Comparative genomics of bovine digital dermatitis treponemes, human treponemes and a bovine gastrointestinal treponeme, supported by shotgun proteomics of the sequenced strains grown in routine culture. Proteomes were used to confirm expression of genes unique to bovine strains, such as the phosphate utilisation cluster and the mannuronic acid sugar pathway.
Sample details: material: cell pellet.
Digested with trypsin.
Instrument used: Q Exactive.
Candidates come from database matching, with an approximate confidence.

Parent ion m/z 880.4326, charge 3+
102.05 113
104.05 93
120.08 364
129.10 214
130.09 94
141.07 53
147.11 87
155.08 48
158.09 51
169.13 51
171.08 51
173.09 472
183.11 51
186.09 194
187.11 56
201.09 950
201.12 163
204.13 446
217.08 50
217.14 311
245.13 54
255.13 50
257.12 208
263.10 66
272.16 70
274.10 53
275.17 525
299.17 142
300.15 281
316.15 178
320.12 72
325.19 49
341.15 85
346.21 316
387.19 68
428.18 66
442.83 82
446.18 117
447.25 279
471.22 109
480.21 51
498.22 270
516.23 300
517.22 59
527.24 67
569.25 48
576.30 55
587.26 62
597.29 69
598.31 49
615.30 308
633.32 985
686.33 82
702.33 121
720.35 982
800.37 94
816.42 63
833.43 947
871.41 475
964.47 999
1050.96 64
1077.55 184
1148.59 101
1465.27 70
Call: AEVTDVANAIFDGTSAIMLSGETAAGK
How sure: very high, 99%
Precursor error: -1.4 ppm; Matched intensity: 90%; Bond coverage: 19 of 26; Order not shown by the fragments: A1-E2, T4-D5, I10-S15
Peaks accounted for:
mz,ion
102.05,imm E
104.05,imm M
120.08,imm F
129.10,y1-H2O+
130.09,y1-NH3+
147.11,y1+
158.09,AN-CO internal
173.09,a2+
183.11,VT-H2O internal
186.09,AN internal
187.11,y2-NH3+
201.09,b2+
201.12,VT internal
204.13,y2+
217.08,TD internal
217.14,IM-CO internal
245.13,IM internal
257.12,ANA internal
263.10,FD internal
272.16,a3+
274.10,DGT internal
275.17,y3+
299.17,NAI internal
300.15,b3+
316.15,VTD internal
320.12,FDG internal
346.21,y4+
387.19,TDVA internal
447.25,y5+
498.22,b5-H2O+
516.23,b5+
576.30,y6+
597.29,b6-H2O+
615.30,b6+
633.32,y7+
686.33,b7+
702.33,y8-H2O+
720.35,y8+
800.37,b8+
833.43,y9+
871.41,b9+
964.47,y10+
1077.55,y11+
1148.59,y12+